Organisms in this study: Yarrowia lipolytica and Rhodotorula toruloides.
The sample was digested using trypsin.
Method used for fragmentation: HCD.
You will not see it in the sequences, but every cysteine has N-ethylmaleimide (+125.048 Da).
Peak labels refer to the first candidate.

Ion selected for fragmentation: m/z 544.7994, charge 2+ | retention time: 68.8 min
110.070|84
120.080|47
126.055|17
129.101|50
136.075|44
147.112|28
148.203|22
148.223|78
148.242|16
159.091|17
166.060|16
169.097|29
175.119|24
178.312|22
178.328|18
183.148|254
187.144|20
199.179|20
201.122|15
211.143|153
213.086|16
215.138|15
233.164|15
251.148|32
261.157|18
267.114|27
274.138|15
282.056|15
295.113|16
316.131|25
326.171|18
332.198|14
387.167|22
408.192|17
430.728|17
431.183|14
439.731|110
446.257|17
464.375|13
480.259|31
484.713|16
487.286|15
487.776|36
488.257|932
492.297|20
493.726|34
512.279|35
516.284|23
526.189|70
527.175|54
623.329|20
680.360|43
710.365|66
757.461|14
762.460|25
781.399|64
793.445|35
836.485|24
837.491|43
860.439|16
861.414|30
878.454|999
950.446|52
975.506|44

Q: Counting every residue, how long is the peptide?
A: It has 10 residues.

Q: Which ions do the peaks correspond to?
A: {"y1 +R": 175.119, "y4 +LFG": 492.297, "y5 +M": 623.329, "y6 +S": 710.365, "y7 +A": 781.399, "y8 +P": 878.454, "y8²⁺": 439.731, "y9 +P": 975.506, "y9²⁺": 488.257, "b2 +LP": 211.143, "y8-H2O": 860.439, "y8-H2O²⁺": 430.728, "a2": 183.148, "PA internal": 169.097, "LF-CO internal": 233.164, "LF internal": 261.157, "PASM internal": 387.167, "imm(F)": 120.080}

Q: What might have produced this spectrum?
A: LPPASMLFGR
P(correct): 0.99

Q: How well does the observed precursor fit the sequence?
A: Against the calculated m/z of 544.7997, the error is -0.5 ppm.